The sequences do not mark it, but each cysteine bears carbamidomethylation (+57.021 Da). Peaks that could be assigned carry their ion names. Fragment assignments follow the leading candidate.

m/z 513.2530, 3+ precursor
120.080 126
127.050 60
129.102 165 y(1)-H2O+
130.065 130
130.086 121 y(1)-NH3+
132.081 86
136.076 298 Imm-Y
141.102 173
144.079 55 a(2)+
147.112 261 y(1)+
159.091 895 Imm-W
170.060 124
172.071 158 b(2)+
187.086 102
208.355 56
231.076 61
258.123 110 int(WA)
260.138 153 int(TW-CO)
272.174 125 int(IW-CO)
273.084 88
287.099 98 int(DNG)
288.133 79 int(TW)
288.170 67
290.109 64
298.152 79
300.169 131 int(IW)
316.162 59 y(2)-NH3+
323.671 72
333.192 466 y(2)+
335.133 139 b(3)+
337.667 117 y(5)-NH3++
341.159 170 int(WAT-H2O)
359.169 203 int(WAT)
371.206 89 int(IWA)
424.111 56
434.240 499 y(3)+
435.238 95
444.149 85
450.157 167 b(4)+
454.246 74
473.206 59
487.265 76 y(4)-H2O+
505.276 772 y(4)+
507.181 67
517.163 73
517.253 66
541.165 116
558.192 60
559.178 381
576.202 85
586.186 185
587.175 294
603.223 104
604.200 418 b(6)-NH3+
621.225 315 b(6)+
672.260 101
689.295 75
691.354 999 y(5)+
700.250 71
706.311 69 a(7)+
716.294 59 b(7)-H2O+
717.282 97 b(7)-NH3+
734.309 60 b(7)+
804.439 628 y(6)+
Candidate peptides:
#1 NGYDNGIIWATWK	99%
Molecular formula: C72H100N18O20
Matched intensity: 71%
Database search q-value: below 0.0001
Organism: Homo sapiens
Neutral mass: 1536.737 Da
Cleavage: one end was not made by the enzyme

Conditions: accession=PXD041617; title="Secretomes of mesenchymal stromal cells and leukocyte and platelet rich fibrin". This one is from Homo sapiens. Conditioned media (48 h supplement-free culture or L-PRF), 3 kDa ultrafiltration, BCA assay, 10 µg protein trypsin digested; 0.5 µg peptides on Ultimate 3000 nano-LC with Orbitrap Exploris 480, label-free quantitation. The sample: material: L-PRF conditioned medium; extract: conditioned medium, 3 kDa ultrafiltration. Digestion was done with trypsin. Spectra were acquired by HCD fragmentation.